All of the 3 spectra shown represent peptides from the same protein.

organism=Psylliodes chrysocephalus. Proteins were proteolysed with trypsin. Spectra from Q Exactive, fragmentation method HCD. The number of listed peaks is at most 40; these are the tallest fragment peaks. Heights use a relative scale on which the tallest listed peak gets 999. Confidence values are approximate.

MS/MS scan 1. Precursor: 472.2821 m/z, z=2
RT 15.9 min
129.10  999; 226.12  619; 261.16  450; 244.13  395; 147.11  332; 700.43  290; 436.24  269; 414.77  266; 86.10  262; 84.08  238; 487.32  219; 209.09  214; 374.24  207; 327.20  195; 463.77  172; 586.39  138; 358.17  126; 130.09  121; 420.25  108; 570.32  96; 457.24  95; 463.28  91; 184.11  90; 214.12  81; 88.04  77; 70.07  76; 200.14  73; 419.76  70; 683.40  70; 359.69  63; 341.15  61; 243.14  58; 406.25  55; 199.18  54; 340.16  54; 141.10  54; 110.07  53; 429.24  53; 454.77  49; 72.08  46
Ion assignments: y1 = 147.11; y2 = 261.16; y3 = 374.24; y4 = 487.32; y5 = 586.39; y6 = 700.43; y7^2 = 414.77; b2 = 244.13; b3 = 358.17; b4 = 457.24; b5 = 570.32; b6 = 683.40; y1-H2O = 129.10; y1-NH3 = 130.09; y2-H2O = 243.14; y7-NH3^2 = 406.25; b2-H2O = 226.12; b3-H2O = 340.16; b3-NH3 = 341.15; a1 = 88.04; p-H2O^2 = 463.28; p-NH3^2 = 463.77; int. NV = 214.12; int. NVL = 327.20; imm V = 72.08; imm K-NH3 = 84.08; imm L/I = 86.10
Plausible peptides:
1. DKNVLINK - 99%

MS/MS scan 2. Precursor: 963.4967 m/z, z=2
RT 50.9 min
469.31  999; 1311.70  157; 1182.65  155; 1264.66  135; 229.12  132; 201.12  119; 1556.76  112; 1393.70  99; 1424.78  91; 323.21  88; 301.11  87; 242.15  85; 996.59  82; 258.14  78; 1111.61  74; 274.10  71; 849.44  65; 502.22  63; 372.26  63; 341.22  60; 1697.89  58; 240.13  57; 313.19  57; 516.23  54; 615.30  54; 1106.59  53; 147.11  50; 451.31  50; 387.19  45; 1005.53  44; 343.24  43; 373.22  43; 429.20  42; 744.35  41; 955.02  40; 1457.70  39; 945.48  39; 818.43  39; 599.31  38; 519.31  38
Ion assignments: y1 = 147.11; y3 = 372.26; y4 = 469.31; y8 = 996.59; y9 = 1111.61; y10 = 1182.65; y11 = 1311.70; y12 = 1424.78; y15 = 1697.89; y15^2 = 849.44; b2 = 229.12; b5 = 502.22; b6 = 615.30; b7 = 744.35; b13 = 1457.70; y4-H2O = 451.31; a2 = 201.12; int. ESG = 274.10; int. PPK = 323.21; int. SGEL = 387.19; int. GELE = 429.20
Plausible peptides:
1. VESGELEADWDLLPPKK - 99%

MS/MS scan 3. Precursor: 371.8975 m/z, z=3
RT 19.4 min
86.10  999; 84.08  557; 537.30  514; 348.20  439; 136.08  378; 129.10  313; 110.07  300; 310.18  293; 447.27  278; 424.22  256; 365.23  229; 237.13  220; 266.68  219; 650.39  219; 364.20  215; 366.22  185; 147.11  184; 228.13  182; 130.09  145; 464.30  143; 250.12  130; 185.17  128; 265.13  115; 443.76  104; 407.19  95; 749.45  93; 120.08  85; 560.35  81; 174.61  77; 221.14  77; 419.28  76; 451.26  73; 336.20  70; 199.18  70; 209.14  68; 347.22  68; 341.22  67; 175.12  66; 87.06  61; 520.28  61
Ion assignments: y1 = 147.11; y2 = 310.18; y3 = 424.22; y4 = 537.30; y5 = 650.39; y6 = 749.45; y7^2 = 443.76; b3 = 365.23; b4 = 464.30; y1-H2O = 129.10; y1-NH3 = 130.09; y3-NH3 = 407.19; y4-NH3 = 520.28; b3-H2O = 347.22; b3-NH3 = 348.20; b3-NH3^2 = 174.61; b4-NH3 = 447.27; b5-NH3 = 560.35; p-NH3^3 = 366.22; int. VH-CO = 209.14; int. LN = 228.13; int. VH = 237.13; int. VHV = 336.20; int. ILN = 341.22; imm K-NH3 = 84.08; imm L/I = 86.10; imm N = 87.06; imm H = 110.07; imm Y = 136.08
Plausible peptides:
1. KVHVILNYK - 99%

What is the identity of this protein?
Calreticulin (PSYICH_LOCUS3617, A0A9P0CJQ3).

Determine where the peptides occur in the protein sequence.
KVHVILNYK (142-150), DKNVLINK (151-158), VESGELEADWDLLPPKK (190-206).

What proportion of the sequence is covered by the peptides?
Residues covered: 34; residues in the protein: 401; coverage: 8%.